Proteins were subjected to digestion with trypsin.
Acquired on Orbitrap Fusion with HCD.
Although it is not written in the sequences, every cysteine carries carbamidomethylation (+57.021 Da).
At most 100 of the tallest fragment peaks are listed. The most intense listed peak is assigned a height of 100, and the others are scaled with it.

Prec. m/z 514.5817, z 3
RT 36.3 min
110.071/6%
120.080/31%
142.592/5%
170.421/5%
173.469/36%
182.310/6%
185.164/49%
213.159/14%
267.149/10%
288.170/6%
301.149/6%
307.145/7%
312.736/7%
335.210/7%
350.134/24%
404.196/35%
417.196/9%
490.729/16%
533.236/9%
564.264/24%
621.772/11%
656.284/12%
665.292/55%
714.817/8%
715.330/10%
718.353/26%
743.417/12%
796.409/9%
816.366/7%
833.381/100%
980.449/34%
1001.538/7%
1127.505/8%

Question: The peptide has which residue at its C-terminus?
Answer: Lysine, K.

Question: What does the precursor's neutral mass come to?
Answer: With 1.00728 as the proton mass, (m/z − 1.00728) × 3 = 1540.723 Da.

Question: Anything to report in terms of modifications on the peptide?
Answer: Yes, the peptide carries deamidation on N7.

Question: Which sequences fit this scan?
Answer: {"LVSDFFN(deam)GKEPCK": "secure"}

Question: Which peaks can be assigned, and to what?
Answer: y2 307.145, y3 404.196, y4 533.236, y6 718.353, y7 833.381, y7++ 417.196, y8 980.449, y8++ 490.729, y9 1127.505, y9++ 564.264, y10++ 621.772, y11++ 665.292, y12++ 714.817, b2 213.159, y7-NH3 816.366, y11-H2O++ 656.284, a2 185.164, int(N(deam)GK) 301.149, int(SDF) 350.134, imm(F) 120.080

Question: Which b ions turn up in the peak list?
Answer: b2.